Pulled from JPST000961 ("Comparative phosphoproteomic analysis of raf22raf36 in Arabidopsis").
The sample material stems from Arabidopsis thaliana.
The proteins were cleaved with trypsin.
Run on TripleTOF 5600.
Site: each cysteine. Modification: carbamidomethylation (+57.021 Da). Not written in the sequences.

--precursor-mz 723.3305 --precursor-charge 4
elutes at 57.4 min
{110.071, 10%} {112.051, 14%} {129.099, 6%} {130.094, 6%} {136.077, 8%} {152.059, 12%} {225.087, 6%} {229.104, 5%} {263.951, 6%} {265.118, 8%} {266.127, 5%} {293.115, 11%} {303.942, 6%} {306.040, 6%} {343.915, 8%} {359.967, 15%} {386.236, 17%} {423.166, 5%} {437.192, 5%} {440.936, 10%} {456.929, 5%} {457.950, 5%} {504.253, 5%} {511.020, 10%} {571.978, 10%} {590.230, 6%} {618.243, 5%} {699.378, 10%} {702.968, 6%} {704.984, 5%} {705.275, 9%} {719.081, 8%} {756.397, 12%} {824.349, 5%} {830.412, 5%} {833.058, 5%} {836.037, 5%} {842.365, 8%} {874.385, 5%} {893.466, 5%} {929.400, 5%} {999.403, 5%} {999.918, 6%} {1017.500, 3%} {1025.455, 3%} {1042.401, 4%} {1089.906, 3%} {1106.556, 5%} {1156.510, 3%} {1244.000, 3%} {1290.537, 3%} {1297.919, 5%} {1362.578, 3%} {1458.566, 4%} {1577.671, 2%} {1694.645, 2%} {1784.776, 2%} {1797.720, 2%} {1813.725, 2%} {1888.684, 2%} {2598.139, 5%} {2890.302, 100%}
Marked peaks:
mz,ion
386.24,y4
699.38,y9
756.40,y10
893.47,y11
504.25,y13 2+
1106.56,y14
830.41,y20 2+
833.06,y29 3+
2598.14,y30
293.12,b2
618.24,b5
705.28,b6
999.40,b21 2+
1458.57,b15-H2O
1244.00,b28-H2O 2+
265.12,a2
719.08,precursor-NH3 4+
110.07,imm(H)
136.08,imm(Y)
Interpretation: YETSHSHSSTGGTGSHGNVGGHGGGAGAPAAK - probable
Elemental formula: C117H176N42O45; Calculated mass: 2889.2775 Da; Bond coverage: 11 of 31; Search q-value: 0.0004